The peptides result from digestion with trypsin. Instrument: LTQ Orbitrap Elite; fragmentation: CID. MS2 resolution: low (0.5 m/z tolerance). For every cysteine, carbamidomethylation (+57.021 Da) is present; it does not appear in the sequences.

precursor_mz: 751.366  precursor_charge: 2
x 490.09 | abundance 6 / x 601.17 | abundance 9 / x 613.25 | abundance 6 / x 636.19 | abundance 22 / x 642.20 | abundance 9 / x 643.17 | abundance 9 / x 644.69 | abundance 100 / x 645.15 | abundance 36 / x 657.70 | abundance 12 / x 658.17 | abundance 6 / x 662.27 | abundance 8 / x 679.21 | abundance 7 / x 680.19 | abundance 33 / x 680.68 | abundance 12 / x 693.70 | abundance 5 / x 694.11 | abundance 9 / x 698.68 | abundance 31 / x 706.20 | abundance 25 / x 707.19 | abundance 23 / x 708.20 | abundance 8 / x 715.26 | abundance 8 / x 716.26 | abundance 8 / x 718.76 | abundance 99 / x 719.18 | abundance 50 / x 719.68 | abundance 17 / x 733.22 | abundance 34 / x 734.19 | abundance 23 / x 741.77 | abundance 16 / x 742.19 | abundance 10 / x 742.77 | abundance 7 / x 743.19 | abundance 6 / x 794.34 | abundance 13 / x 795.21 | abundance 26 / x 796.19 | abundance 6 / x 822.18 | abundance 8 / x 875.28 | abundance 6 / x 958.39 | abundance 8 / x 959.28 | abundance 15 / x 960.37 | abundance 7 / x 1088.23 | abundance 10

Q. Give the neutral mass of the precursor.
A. Multiplying (m/z − 1.00728) by 2 gives a neutral mass of 1500.717 Da.

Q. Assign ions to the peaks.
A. y4 490.09, y6 662.27, y7 733.22, y9 875.28, y13^2 644.69, y7-H2O 715.26, b10-H2O 822.18, y14^2 or b8-H2O 680.19, parent-H2O^2 742.19

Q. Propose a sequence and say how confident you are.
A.
1) AAAPSNDAAATAEVSR (almost certain)

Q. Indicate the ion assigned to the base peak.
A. The peak at m/z 644.69 comes from y13^2, that is, the last 13 residues (PSNDAAATAEVSR), charge 2+.

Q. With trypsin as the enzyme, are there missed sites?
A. Missed cleavages: none.

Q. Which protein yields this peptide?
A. Transmembrane protein (HLI17_10830, A0A7Y2R3R3, Rhizobium laguerreae), residues 187 to 202.